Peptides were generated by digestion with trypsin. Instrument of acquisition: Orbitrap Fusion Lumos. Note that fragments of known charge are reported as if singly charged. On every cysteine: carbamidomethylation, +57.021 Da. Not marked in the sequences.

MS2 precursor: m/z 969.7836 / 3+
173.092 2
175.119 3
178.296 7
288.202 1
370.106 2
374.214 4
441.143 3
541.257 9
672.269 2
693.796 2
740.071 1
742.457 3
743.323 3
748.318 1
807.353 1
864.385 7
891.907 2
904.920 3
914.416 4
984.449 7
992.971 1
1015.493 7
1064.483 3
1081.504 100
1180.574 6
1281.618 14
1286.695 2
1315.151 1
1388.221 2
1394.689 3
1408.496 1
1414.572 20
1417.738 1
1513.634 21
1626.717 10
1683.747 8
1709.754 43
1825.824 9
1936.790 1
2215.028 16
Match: TAEDYLGEPVTEAVITVPAYFNDAQR with a calcium ion in place of two protons (+37.947 Da); the site is not settled
Match confidence: 0.40
Observed mass: 2906.329 Da
Fragment ions:
1081.504 y9
1709.754 b16-H2O
1513.634 b14
1414.572 b13
2215.028 y20
1281.618 y11
1626.717 b15
541.257 y9++
984.449 y8
1180.574 y10
374.214 y3
175.119 y1
1064.483 y9-NH3
173.092 b2